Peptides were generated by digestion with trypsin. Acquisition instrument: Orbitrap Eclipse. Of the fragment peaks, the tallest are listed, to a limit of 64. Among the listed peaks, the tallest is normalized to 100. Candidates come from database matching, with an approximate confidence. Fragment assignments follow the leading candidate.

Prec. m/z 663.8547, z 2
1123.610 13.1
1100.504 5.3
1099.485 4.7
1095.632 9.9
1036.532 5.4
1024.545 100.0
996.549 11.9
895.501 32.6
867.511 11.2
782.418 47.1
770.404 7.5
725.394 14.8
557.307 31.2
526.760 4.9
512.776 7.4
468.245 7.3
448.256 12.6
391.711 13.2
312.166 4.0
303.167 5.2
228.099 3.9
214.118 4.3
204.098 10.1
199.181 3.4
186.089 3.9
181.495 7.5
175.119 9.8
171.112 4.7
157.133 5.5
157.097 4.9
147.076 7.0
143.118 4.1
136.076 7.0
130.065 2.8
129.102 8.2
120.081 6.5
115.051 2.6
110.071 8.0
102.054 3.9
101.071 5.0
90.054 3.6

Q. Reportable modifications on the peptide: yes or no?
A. Nope.

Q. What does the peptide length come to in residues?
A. Peptide length = 14 residues.

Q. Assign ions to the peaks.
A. 1024.55 -> b10 | 782.42 -> b8 | 895.50 -> b9 | 557.31 -> b5 | 725.39 -> b7 | 391.71 -> b8^2 | 1123.61 -> b11 | 448.26 -> b9^2 | 996.55 -> a10 | 867.51 -> a9 | 204.10 -> y3 | 129.10 -> int VG-CO | 770.40 -> y9 | 512.78 -> b10^2 | 468.25 -> int PAGLE | 147.08 -> y2 | 303.17 -> y4 | 157.10 -> int VG | 171.11 -> int GL | 214.12 -> int VGG | 143.12 -> int GL-CO | 186.09 -> y3-H2O | 102.05 -> E immonium | 90.05 -> y1 | 115.05 -> int GG

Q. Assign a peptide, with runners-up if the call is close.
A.
1. RASLEPAGLEVGGA 99%

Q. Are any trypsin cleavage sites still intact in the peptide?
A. The peptide has 1, after R1.

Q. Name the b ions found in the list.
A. b5, b7, b8, b9, b10 and b11.

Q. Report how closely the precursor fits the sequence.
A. The mass error is +0.7 ppm, as the calculated m/z is 663.8542.

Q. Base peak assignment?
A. m/z 1024.545 is b10: the first 10 residues (RASLEPAGLE), charge 1+.